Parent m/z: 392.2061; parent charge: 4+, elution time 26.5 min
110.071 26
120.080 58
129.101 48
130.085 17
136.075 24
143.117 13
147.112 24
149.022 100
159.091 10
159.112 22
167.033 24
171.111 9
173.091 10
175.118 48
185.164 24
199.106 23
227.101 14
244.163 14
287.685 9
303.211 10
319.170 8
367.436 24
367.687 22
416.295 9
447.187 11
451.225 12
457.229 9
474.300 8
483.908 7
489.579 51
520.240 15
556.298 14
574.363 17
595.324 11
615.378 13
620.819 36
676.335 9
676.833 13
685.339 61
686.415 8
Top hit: VPEEERHDSALKR (prob. 0.99)
Modified residues: none
Chemical formula: C65H108N22O23
Calculated monoisotopic mass: 1564.7958 Da
Mass error: -0.3 ppm
Cleavages seen: 8 of 12
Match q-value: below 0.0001
Order not fixed by the main ion series: E5-D8, S9-A10
Identified fragments:
110.071 26 imm(H)
120.080 58 unassigned
129.101 48 unassigned
130.085 17 unassigned
136.075 24 unassigned
143.117 13 unassigned
147.112 24 unassigned
149.022 100 unassigned
159.091 10 unassigned
159.112 22 unassigned
167.033 24 unassigned
171.111 9 unassigned
173.091 10 unassigned
175.118 48 y(1)
185.164 24 unassigned
199.106 23 unassigned
227.101 14 unassigned
244.163 14 unassigned
287.685 9 y(5)++
303.211 10 y(2)
319.170 8 unassigned
367.436 24 y(12)++++
367.687 22 y(12)++++ 13C
416.295 9 y(3)
447.187 11 unassigned
451.225 12 unassigned
457.229 9 y(11)+++
474.300 8 unassigned
483.908 7 unassigned
489.579 51 y(12)+++
520.240 15 unassigned
556.298 14 y(9)++
574.363 17 y(5)
595.324 11 unassigned
615.378 13 unassigned
620.819 36 y(10)++
676.335 9 y(11)-H2O++
676.833 13 y(11)-NH3++
685.339 61 y(11)++
686.415 8 unassigned

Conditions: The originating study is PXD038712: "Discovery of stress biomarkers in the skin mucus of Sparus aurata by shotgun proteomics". The biological source of the sample is Sparus aurata. Gilthead seabream were exposed to mild and more intense levels of different stressors (overcrowding, repeated net-handling, hypoxia) in triplicate tanks, with four fish per tank sampled. Skin mucus proteomes were profiled by shotgun proteomics to find minimally invasive stress biomarkers and stress-related pathway changes. Enzyme: trypsin. Instrument used: Q Exactive.